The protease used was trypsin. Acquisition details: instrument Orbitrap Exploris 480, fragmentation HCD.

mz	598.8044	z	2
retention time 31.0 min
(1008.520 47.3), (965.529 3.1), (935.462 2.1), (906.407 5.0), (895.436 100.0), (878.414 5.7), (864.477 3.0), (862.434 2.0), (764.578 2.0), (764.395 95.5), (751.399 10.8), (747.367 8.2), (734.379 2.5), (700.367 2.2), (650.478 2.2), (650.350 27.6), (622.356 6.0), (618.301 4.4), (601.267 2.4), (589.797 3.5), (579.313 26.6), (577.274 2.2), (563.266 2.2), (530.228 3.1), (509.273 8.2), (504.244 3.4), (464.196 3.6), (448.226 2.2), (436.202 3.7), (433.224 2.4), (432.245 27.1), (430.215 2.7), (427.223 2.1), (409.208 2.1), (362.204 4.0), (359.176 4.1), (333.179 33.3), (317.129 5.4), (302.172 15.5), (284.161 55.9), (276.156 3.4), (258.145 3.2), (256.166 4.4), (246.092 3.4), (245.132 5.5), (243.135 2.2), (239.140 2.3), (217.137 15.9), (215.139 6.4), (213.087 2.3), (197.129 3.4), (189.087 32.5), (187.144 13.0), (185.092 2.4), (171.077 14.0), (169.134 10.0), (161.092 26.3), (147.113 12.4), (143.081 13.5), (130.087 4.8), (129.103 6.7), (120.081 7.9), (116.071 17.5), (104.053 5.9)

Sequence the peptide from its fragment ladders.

Neutral mass 1195.594 Da (precursor m/z 598.8044, 2+).

y ions: C-terminus first, starting mass water plus a proton (19.018):
y1 147.113: +128.095 = K
y2 276.156: +129.043 = E
y3 333.179: +57.023 = G
y4 432.245: +99.066 = V
y5 579.313: +147.068 = F
y6 650.350: +71.037 = A
y7 764.395: +114.045 = N
y8 895.436: +131.041 = M
y9 1008.520: +113.084 = L/I
Subtract the last y ion from the whole peptide (MH+): 188.08 = a gap, perhaps G + M, or S + T

Reading from the N-terminal end, the b series starts at a proton (1.007):
b2 189.087: +188.080 = a gap, perhaps G + M, or S + T
b3 302.172: +113.085 = L/I

What the steps support is <188.080>LMNAFVGEK; they leave the rest open. I and L are not distinguished.

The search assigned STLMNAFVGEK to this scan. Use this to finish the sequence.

The gap of 188.080 is ST, calculated 188.080.
Its calculated mass is 1195.591 Da, and the precursor gives 1195.594.

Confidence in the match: 0.99
Matched peaks: [(147.113, "y1"), (276.156, "y2"), (333.179, "y3"), (432.245, "y4"), (579.313, "y5"), (650.350, "y6"), (764.395, "y7"), (895.436, "y8"), (448.226, "y8 2+"), (1008.520, "y9"), (189.087, "b2"), (302.172, "b3"), (129.103, "y1-H2O"), (130.087, "y1-NH3"), (258.145, "y2-H2O"), (747.367, "y7-NH3"), (878.414, "y8-NH3"), (171.077, "b2-H2O"), (284.161, "b3-H2O"), (530.228, "b5-NH3"), (601.267, "b6-NH3"), (161.092, "a2"), (589.797, "p-H2O 2+"), (187.144, "internal TL-CO"), (197.129, "internal TL-H2O"), (215.139, "internal TL"), (217.137, "internal LM-CO"), (245.132, "internal LM"), (246.092, "internal MN"), (317.129, "internal MNA"), (359.176, "internal LMN"), (430.215, "internal LMNA"), (464.196, "internal MNAF"), (104.053, "Imm-M"), (120.081, "Imm-F")]
Probably mixed in: ETTLEIFNTK/2 at m/z 598.32, with y3 362.204, y4 509.273, y5 622.356, y6 751.399, y7 864.477, y8 965.529